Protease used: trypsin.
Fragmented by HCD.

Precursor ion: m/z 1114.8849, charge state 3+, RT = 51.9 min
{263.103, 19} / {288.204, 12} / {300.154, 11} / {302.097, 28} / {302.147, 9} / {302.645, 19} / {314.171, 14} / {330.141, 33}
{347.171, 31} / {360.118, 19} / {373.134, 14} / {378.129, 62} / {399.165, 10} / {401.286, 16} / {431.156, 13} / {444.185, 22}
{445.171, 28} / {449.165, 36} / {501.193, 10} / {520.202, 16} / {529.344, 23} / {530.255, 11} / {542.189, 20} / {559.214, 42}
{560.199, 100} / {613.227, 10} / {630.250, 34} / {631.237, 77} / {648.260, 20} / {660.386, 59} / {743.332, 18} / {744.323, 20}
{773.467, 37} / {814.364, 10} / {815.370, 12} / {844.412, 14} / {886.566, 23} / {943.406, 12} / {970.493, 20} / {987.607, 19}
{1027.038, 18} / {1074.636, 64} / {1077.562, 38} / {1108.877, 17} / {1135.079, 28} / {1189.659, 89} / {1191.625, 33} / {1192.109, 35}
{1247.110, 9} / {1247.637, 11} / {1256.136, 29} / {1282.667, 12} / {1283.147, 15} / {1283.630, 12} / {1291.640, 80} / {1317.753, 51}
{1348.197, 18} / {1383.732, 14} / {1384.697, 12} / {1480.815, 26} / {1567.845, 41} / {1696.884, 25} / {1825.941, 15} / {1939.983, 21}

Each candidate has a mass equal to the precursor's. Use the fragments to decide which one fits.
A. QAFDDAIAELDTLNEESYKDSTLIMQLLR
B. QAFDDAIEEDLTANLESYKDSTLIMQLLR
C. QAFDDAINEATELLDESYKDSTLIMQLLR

QAFDDAIAELDTLNEESYKDSTLIMQLLR (A). Matches among the b and y ions: 26 for A, 18 for B and 18 for C.

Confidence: secure, 99%
Marked peaks: 560.199 = b5-NH3; 1189.659 = y10; 1291.640 = y22++; 631.237 = b6-NH3; 1074.636 = y9; 378.129 = int(FDD); 660.386 = y5; 1317.753 = y11; 559.214 = b5-H2O; 1567.845 = y13; 1077.562 = y18++; 773.467 = y6; 449.165 = int(AFDD); 630.250 = b6-H2O; 1191.625 = y20++; 330.141 = b3-NH3; 347.171 = b3; 1256.136 = y21++; 1135.079 = y19++; 302.097 = int(DDA); 445.171 = b4-NH3; 1480.815 = y12; 1696.884 = y14; 529.344 = y4; 886.566 = y7; 444.185 = b4-H2O; 1939.983 = y16; 970.493 = y16++; 648.260 = b6; 744.323 = b7-NH3; 987.607 = y8; 263.103 = int(FD); 1027.038 = y17++; 1348.197 = y23++; 743.332 = b7-H2O; 1108.877 = precursor-H2O+++; 401.286 = y3; 1825.941 = y15; 1283.147 = y22-NH3++; 314.171 = int(IAE); 373.134 = int(NEE); 1383.732 = y24++; 288.204 = y2; 943.406 = b9-H2O; 1282.667 = y22-H2O++; 815.370 = b8-NH3; 300.154 = int(DAI); 1247.637 = y21-NH3++; 814.364 = b8-H2O; 1247.110 = y21-H2O++